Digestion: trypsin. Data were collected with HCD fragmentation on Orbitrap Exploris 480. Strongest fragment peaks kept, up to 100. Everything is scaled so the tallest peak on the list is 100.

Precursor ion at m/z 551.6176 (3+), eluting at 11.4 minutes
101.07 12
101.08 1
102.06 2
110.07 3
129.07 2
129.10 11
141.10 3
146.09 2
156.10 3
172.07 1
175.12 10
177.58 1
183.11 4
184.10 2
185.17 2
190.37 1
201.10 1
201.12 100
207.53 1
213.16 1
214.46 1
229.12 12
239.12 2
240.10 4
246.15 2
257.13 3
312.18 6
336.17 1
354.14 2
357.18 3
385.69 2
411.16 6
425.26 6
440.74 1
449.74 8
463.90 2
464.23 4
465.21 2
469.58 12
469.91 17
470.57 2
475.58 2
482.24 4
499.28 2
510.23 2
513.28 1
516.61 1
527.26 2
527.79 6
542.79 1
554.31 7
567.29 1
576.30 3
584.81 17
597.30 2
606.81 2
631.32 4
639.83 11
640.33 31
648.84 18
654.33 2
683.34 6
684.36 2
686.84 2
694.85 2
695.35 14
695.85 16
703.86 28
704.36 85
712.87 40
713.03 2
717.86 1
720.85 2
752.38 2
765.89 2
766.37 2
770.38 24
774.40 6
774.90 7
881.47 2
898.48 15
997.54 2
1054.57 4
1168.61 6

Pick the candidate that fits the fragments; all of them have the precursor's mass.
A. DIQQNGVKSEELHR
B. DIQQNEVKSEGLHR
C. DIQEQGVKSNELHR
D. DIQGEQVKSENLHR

DIQQNGVKSEELHR (A). b and y ion matches: 19 for A, 11 for B, 11 for C and 10 for D.

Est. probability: 0.99
Peak labels:
m/z 101.07: Imm-Q
m/z 102.06: Imm-E
m/z 110.07: Imm-H
m/z 172.07: int(NG)
m/z 175.12: y(1)
m/z 201.12: a(2)
m/z 229.12: b(2)
m/z 257.13: int(QQ)
m/z 312.18: y(2)
m/z 357.18: b(3)
m/z 385.69: y(6)^2
m/z 425.26: y(3)
m/z 440.74: y(7)-H2O^2
m/z 449.74: y(7)^2
m/z 475.58: y(12)^3
m/z 499.28: y(8)^2
m/z 527.79: y(9)^2
m/z 554.31: y(4)
m/z 576.30: y(10)-NH3^2
m/z 584.81: y(10)^2
m/z 639.83: y(11)-H2O^2
m/z 640.33: y(11)-NH3^2
m/z 648.84: y(11)^2
m/z 683.34: y(5)
m/z 703.86: y(12)-H2O^2
m/z 704.36: y(12)-NH3^2
m/z 712.87: y(12)^2
m/z 752.38: y(6)-H2O
m/z 770.38: y(6)
m/z 898.48: y(7)
m/z 997.54: y(8)
m/z 1054.57: y(9)
m/z 1168.61: y(10)